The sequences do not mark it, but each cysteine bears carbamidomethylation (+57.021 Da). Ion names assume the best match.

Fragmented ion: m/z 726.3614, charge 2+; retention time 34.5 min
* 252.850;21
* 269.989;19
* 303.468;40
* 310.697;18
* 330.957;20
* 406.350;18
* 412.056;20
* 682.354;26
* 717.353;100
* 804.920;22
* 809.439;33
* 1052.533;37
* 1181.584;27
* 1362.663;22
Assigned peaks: 809.44 is y_6, 1052.53 is y_8 +NE, 1181.58 is y_9 +E, 717.35 is precursor-H2O++
Top candidate: QAAENEEITKYR
Confidence: very likely
Formula: C61H98N18O23; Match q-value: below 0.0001; From protein: Small ribosomal subunit biogenesis GTPase RsgA (rsgA, A0ABM5LWA7); Residues: 271-282; Stretches of unproven order: Q1-A3, N5-E6, E7-R12

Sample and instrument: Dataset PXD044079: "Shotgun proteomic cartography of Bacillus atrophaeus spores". The sample under study is from Bacillus atrophaeus ATCC 9372. The sample: strain: ATCC 9372; material: spores; extract: SDS-PAGE single band, trypsin digest. Peptides were produced with trypsin as the protease. Mass spectrometer used: Q Exactive HF.